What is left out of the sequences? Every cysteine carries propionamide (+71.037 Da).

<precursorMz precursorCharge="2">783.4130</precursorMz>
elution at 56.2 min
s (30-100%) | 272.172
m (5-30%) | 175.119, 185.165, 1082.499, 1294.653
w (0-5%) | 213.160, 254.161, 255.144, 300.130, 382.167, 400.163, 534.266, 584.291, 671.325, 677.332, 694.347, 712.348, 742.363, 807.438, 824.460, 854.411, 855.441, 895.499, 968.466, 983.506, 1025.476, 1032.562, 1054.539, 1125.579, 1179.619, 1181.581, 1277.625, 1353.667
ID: IVGGNAAQLAHFDPR 99%
PTMs: none | Elemental formula: C69H108N22O20 | Monoisotopic mass: 1564.8110 Da | Backbone bonds with an ion: 11 of 14 | Source protein: Glycerol-3-phosphate dehydrogenase [NAD(+)], cytoplasmic (GPD1, Q5EA88) | Protein positions: 21-35 | Species: Bos taurus | Neutral mass: 1564.811 Da
Marked peaks:
175.119 y1
272.172 y2
534.266 y4
671.325 y5
742.363 y6
855.441 y7
983.506 y8
1054.539 y9
1125.579 y10
1353.667 y13
677.332 y13++
213.160 b2
824.460 b9
895.499 b10
1032.562 b11
1179.619 b12
1294.653 b13
254.161 y2-H2O
255.144 y2-NH3
694.347 b8-NH3
807.438 b9-NH3
1277.625 b13-NH3
185.165 a2
300.130 internal GGNA
400.163 internal HFD

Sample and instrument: This one is from Bos taurus. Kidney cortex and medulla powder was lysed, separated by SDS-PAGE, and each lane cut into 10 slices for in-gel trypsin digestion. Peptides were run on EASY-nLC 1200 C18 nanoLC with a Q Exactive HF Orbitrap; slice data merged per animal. The sample: strain: German Holstein; material: kidney cortex and medulla; medium: total mixed ration, 15% crude protein. Proteins were digested with trypsin. Tandem mass spectra were obtained on Q Exactive HF.